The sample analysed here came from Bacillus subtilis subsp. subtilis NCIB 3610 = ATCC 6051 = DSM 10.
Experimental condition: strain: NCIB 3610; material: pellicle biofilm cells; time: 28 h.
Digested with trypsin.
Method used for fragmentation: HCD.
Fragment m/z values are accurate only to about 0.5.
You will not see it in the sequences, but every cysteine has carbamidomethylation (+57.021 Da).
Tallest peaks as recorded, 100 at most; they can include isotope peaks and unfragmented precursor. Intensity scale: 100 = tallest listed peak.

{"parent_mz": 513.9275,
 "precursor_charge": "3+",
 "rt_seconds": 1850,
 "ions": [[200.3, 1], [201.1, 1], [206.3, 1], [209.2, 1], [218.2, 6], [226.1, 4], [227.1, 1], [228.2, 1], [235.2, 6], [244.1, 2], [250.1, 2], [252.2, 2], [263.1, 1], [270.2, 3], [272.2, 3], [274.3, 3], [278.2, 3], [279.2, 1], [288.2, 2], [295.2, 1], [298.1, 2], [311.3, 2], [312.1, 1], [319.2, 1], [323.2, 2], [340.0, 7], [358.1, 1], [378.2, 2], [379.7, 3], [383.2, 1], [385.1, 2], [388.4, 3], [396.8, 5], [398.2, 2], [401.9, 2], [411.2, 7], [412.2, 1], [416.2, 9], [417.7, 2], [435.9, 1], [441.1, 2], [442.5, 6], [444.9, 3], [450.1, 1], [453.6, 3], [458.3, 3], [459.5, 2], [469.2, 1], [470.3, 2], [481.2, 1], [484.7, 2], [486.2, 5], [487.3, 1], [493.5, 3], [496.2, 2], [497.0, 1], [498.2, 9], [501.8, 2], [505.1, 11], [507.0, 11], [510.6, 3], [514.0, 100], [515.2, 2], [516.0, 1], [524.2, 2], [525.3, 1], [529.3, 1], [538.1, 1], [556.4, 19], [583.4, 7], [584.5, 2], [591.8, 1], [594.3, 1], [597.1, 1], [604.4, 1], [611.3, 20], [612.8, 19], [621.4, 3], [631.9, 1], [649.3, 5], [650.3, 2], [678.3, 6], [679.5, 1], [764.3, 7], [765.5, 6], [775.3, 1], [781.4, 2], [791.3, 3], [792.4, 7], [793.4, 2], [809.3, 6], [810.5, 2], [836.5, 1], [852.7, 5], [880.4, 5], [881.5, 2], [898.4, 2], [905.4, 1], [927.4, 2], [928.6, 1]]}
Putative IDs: {"ENNYNLNGPIHVR": 0.99}
Theoretical neutral mass: 1538.7590 Da
Share of listed intensity explained: 18%
Bond coverage: 10 of 12
Protein match: Chitosanase (csn, O07921)
Location: 255-267
Measured neutral mass: 1538.761 Da
Annotation: 244.1 b2, 274.3 y2, 311.3 y5 2+, 340.0 y6 2+, 358.1 b3, 396.8 y7 2+, 411.2 y3, 412.2 y3 iso1, 453.6 y8 2+, 510.6 y9 2+, 524.2 y4, 556.4 b10-H2O 2+, 591.8 y10 2+, 621.4 y5, 678.3 y6, 679.5 y6 iso1, 792.4 y7, 793.4 y7 iso1, 905.4 y8